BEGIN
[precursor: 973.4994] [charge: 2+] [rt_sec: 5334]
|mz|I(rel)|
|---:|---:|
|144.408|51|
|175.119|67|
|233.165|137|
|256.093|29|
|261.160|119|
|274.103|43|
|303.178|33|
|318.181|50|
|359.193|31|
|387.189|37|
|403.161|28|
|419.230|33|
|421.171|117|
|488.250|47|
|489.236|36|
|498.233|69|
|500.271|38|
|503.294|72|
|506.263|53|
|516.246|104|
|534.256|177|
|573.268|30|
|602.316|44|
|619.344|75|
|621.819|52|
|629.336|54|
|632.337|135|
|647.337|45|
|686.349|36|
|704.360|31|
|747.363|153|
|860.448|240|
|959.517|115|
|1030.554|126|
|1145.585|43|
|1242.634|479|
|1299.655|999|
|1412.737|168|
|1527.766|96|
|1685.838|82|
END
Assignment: LFGTDIGPDAVIDESLQR
Match probability: 0.99
PTMs: none; Chemical formula: C85H136N22O30; Calculated monoisotopic mass: 1944.9793 Da; Error: +2.6 ppm; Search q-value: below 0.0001; From protein: DEAD/DEAH box helicase domain protein (Pden_1527, A1B283); Residues: 289-306
Peaks accounted for:
175.12 → y1
233.17 → a2
256.09 → internal GTD-H2O
261.16 → b2
274.10 → internal GTD
303.18 → y2
318.18 → b3
387.19 → internal GTDI
419.23 → b4
421.17 → internal FGTD
503.29 → y4
506.26 → a5
516.25 → b5-H2O
534.26 → b5
619.34 → a6
621.82 → y11^2+
629.34 → b6-H2O
632.34 → y5
647.34 → b6
686.35 → b7-H2O
704.36 → b7
747.36 → y6
860.45 → y7
959.52 → y8
1030.55 → y9
1145.59 → y10
1242.63 → y11
1299.66 → y12
1412.74 → y13
1527.77 → y14
1685.84 → y16

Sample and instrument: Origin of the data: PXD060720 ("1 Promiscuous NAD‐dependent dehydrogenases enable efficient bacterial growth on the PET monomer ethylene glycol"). The origin of the sample is Paracoccus denitrificans SD1. Experimental condition: material: cells. The peptides come from proteins digested with trypsin. Spectra from Orbitrap Exploris 480, fragmentation method HCD.